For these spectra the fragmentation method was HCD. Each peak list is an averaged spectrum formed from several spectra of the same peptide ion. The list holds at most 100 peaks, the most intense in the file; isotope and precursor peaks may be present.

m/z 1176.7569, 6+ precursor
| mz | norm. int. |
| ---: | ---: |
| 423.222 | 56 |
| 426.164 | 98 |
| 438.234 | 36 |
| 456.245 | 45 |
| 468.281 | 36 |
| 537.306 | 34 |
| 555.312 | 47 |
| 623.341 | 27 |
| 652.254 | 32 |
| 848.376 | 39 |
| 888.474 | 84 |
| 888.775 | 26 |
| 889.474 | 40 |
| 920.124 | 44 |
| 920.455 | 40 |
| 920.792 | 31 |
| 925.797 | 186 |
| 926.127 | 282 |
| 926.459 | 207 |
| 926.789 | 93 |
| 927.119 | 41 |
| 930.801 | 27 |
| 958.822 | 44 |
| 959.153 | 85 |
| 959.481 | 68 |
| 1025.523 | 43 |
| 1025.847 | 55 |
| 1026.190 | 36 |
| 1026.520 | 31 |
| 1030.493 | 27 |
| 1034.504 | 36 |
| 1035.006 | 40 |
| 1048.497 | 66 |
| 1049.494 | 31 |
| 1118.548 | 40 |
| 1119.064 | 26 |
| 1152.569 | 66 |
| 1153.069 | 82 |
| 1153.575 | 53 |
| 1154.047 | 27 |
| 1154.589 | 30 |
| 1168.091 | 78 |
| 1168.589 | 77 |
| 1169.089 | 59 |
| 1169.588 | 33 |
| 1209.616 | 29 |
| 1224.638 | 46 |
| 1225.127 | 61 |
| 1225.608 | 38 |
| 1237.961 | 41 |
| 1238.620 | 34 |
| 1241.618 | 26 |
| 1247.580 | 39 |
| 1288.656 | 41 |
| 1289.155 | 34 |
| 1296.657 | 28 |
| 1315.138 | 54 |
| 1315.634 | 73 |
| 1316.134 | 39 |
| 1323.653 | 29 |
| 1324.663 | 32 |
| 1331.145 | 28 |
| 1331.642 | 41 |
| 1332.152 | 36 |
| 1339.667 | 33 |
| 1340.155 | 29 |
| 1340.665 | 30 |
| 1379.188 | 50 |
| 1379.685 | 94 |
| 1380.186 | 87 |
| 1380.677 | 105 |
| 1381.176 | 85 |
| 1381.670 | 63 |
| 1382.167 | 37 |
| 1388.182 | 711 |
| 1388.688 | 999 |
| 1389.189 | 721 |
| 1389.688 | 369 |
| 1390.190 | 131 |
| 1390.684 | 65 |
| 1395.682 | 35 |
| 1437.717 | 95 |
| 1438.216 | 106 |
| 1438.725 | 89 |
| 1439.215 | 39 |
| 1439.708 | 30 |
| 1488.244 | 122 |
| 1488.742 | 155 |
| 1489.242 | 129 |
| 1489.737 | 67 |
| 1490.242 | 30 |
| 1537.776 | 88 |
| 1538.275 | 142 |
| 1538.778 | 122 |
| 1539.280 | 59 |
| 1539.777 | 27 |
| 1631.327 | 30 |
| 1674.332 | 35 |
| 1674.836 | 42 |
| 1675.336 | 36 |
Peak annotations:
888.474 y8
423.222 y11 3+
456.245 y12 3+
1152.569 y20 2+
1339.667 y24 2+
1388.182 y25 2+
925.797 y25 3+
1437.717 y26 2+
958.822 y26 3+
1488.244 y27 2+
1537.776 y28 2+
1025.523 y28 3+
1674.332 y31 2+
426.164 b3
652.254 b5
848.376 b7
1048.497 b9
1331.145 b25 2+
1379.188 y25-H2O 2+
1379.685 y25-NH3 2+
1030.493 b9-H2O
623.341 int. PEPVTV
889.474 y8 M+1
926.127 y25 3+ M+1
926.459 y25 3+ M+2
926.789 y25 3+ M+3
959.153 y26 3+ M+1
959.481 y26 3+ M+2
1025.847 y28 3+ M+1
1026.190 y28 3+ M+2
1026.520 y28 3+ M+3
1049.494 b9 M+1
1153.069 y20 2+ M+1
1153.575 y20 2+ M+2
1331.642 b25 2+ M+1
1332.152 b25 2+ M+2
1340.155 y24 2+ M+1
1340.665 y24 2+ M+2
1380.186 y25-NH3 2+ M+1
1380.677 y25-NH3 2+ M+2
1381.176 y25-NH3 2+ M+3
1388.688 y25 2+ M+1
1389.189 y25 2+ M+2
1389.688 y25 2+ M+3
1438.216 y26 2+ M+1
1438.725 y26 2+ M+2
1439.215 y26 2+ M+3
1488.742 y27 2+ M+1
1489.242 y27 2+ M+2
1489.737 y27 2+ M+3
1538.275 y28 2+ M+1
1538.778 y28 2+ M+2
1539.280 y28 2+ M+3
1674.836 y31 2+ M+1
1675.336 y31 2+ M+2
Peptide call: DYFPEPVTVSWNSGALTSGVHTFPAVLQSSGLYSLSSVVTVPSSSLGTQTYIC(+57.02)NVNHKPSNTKVDK - high
PTMs: carbamidomethylation on C53; Elemental formula: C314H485N81O102S; Calculated monoisotopic mass: 7054.4975 Da; Intensity explained: 78%